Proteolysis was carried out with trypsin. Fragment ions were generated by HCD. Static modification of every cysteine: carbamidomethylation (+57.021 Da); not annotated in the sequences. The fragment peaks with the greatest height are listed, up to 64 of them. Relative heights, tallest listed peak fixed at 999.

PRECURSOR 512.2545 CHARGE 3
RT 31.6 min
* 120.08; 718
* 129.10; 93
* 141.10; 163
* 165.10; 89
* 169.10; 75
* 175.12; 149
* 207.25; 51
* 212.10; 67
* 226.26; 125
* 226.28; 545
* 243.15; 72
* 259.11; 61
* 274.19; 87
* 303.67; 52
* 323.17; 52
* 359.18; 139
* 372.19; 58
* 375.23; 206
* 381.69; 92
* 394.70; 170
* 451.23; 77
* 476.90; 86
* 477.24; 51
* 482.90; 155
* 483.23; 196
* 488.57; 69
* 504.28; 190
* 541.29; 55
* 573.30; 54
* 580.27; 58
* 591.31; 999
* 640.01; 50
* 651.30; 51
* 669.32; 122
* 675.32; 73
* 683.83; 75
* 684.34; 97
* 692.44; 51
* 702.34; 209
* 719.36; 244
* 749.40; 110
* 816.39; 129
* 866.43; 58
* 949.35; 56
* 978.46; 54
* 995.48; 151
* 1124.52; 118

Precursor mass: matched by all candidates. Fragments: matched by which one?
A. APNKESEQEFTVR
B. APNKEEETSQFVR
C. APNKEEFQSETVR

Final answer: C, APNKEEFQSETVR. Matched ions (b and y): 7 for A, 8 for B and 13 for C.

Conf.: very high
Matched peaks:
y1: 175.12
y2: 274.19
y3: 375.23
y4: 504.28
y5: 591.31
y6: 719.36
y7: 866.43
y8: 995.48
y9: 1124.52
y11^2: 683.83
y12^3: 488.57
b2: 169.10
b6: 669.32
b7: 816.39
y5-H2O: 573.30
y6-NH3: 702.34
y8-NH3: 978.46
y11-NH3^2: 675.32
b6-H2O: 651.30
a2: 141.10
internal PN: 212.10
internal NK: 243.15
internal NKE: 372.19
imm(F): 120.08
y11^2+i: 684.34